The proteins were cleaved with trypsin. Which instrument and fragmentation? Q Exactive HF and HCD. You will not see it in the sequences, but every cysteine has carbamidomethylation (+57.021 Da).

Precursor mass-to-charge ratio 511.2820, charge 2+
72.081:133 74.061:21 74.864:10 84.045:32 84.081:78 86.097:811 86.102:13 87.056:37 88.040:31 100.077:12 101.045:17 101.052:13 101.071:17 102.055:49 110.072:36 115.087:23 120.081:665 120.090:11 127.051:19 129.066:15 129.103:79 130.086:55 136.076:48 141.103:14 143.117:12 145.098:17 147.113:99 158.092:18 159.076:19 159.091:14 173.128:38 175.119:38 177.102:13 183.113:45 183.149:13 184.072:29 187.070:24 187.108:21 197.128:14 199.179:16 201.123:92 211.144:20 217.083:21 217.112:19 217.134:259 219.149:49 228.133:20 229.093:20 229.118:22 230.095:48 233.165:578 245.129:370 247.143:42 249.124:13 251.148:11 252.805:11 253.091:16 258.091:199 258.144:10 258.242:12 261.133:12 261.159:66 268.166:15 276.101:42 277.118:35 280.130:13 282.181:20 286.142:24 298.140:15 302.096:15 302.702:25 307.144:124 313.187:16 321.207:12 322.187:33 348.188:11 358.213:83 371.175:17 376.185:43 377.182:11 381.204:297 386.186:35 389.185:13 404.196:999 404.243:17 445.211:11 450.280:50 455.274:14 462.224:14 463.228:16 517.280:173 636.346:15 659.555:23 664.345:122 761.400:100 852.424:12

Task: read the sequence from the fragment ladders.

The precursor appears at m/z 511.2820 with charge 2+; its neutral mass is 1020.549 Da.

Here is the y series, read from the C-terminus and starting from water plus a proton (19.018):
y1 147.113: +128.095 = K
y2 307.144: +160.031 = C(+57.02)
y3 404.196: +97.052 = P
y4 517.280: +113.084 = L/I
y5 664.345: +147.065 = F
y6 761.400: +97.055 = P
MH+ - last y ion: 260.16 = possibly F + L/I

Start at 1.007 (a proton) and follow the b series from the N-terminus:
b2 261.159: +260.152 = possibly F + L/I
b3 358.213: +97.054 = P

Combined: [260.152]PFLPCK. These steps give only the mass of each gap. Each L may be isoleucine.

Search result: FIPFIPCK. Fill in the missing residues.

FI accounts for the 260.152 gap (calc. 260.152).
The peptide's calculated mass is 1020.547 Da.

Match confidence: 99%
Matched peaks: y1 +K 147.113, y2 +C 307.144, y3 +P 404.196, y4 +I 517.280, y5 +F 664.345, y6 +P 761.400, y6++ 381.204, b2 +FI 261.159, b3 +P 358.213, y1-H2O 129.103, y1-NH3 130.086, y3-H2O 386.186, a2 233.165, internal-IP-CO 183.149, internal-IP 211.144, internal-PF-CO 217.134, internal-PC-CO 230.095, internal-PF 245.129, internal-PC 258.091, internal-IPC 371.175, Imm-K-NH3 84.081, Imm-L/I 86.097, Imm-F 120.081